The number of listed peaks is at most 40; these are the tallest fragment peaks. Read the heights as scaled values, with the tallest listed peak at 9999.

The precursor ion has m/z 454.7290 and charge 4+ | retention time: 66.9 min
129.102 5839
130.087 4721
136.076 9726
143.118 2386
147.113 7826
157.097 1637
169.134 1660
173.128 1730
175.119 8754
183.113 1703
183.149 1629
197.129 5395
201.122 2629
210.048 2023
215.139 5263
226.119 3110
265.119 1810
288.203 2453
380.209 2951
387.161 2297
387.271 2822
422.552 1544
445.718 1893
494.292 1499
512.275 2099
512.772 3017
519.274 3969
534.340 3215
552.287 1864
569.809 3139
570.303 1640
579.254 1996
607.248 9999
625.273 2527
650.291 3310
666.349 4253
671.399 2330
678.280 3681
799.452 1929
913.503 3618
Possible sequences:
1. DRDYGAPQNQHFVLR (secure)
Mods: none; Calculated mass: 1814.8812 Da; Precursor error: +3.1 ppm; Matched intensity: 50%; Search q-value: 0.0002; Protein: RRM domain-containing protein (hrpf-1, Q9BIB7); Protein positions: 460-474; Species: Caenorhabditis elegans; Precursor neutral mass: 1814.887 Da; Residues whose order the peaks leave open: D1-D3, Y4-G5, P7-Q8
Fragment assignments:
129.102 5839 ?
130.087 4721 ?
136.076 9726 immonium Y
143.118 2386 ?
147.113 7826 ?
157.097 1637 ?
169.134 1660 ?
173.128 1730 ?
175.119 8754 y1
183.113 1703 ?
183.149 1629 ?
197.129 5395 ?
201.122 2629 ?
210.048 2023 ?
215.139 5263 ?
226.119 3110 internal-PQ
265.119 1810 ?
288.203 2453 y2
380.209 2951 y9(3+)
387.161 2297 b3
387.271 2822 y3
422.552 1544 ?
445.718 1893 ?
494.292 1499 ?
512.275 2099 ?
512.772 3017 y8-NH3(2+)
519.274 3969 ?
534.340 3215 y4
552.287 1864 ?
569.809 3139 y9(2+)
570.303 1640 ?
579.254 1996 a5
607.248 9999 b5
625.273 2527 ?
650.291 3310 a6
666.349 4253 ?
671.399 2330 y5
678.280 3681 b6
799.452 1929 y6
913.503 3618 y7

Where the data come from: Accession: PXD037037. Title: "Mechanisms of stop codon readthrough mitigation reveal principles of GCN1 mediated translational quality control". Species listed for the study: Caenorhabditis elegans and Homo sapiens. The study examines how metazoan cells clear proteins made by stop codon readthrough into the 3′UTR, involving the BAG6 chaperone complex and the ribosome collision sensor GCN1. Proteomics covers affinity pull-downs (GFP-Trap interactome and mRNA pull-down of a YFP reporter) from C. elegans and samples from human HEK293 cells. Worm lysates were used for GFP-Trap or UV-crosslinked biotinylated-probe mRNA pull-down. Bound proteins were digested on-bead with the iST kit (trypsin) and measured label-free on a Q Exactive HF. enzyme=trypsin. Instrument = Q Exactive HF; fragmentation = HCD.